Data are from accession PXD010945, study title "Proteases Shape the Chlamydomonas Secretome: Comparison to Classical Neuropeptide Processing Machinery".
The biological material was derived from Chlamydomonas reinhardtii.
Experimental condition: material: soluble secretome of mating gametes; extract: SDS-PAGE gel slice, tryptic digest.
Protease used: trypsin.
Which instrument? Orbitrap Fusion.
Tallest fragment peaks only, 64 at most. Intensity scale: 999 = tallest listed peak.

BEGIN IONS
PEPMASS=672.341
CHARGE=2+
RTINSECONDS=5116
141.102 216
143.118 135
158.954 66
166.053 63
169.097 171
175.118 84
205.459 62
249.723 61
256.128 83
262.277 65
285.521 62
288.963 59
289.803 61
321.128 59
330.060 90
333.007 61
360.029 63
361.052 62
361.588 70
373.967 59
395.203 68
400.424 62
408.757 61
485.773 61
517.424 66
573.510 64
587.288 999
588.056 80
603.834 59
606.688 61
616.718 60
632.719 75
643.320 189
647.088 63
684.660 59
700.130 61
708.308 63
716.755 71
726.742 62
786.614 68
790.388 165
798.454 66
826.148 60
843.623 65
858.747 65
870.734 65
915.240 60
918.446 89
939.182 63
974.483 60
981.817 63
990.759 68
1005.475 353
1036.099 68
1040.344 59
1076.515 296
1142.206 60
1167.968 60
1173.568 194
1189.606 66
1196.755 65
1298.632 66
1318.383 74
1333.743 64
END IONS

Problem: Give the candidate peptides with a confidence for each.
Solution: AVPASQFFTGYR
Reliability: very strong, 99%

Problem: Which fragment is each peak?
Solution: internal-PA-CO at 141.102 | a2 at 143.118 | internal-PA at 169.097 | y1 at 175.118 | internal-PAS at 256.128 | y3 at 395.203 | y10 2+ at 587.288 | y5 at 643.320 | y6 at 790.388 | y7 at 918.446 | y8 at 1005.475 | y9 at 1076.515 | y10 at 1173.568

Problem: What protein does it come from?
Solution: xanthine dehydrogenase (CHLRE_12g545101v5, A0A2K3D6K5), residues 444 to 455.

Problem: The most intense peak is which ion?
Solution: m/z 587.288 is identified as y10 2+, representing the last 10 residues (PASQFFTGYR), charge 2+.

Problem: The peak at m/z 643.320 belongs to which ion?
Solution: For m/z 643.320, the assignment is y5: the last 5 residues (FTGYR), charge 1+.

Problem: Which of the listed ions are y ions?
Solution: y1, y3, y5, y6, y7, y8, y9 and y10.